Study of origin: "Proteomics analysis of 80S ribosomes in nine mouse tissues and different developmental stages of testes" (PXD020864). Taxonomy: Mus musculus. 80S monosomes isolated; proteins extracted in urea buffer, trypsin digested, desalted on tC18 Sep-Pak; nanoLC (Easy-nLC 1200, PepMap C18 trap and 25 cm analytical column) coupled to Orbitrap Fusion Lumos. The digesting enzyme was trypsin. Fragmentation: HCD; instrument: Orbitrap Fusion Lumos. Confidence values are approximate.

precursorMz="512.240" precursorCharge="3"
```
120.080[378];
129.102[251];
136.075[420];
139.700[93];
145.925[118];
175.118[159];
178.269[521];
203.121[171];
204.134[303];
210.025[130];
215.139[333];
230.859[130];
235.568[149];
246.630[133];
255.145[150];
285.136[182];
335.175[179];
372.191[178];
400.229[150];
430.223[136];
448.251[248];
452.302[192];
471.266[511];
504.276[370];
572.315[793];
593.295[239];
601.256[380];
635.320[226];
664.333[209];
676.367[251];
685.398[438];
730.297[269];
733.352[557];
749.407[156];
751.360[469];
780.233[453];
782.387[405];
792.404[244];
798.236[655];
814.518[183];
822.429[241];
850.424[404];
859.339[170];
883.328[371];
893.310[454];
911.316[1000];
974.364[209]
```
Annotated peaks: y2 +GK at 204.134, y3 +M at 335.175, y6 +DLL at 676.367, b5 at 601.256, b6 +E at 730.297, b7 +E at 859.339, b8 +D at 974.364, y1-18 at 129.102
Top hit: AREEDEEDLLMGK
Reliability: 0.90
Molecular formula: C62H103N17O26S
Calculated monoisotopic mass: 1533.6981 Da
Intensity explained: 14%
Another precursor seems to contribute: RC[Carbamidomethyl]LYASVLTAQPR [z=3] - y1 at 175.118, y3 at 400.229, b3 at 430.223, y4 at 471.266, y5 at 572.315, y6 at 685.398, b7 at 850.424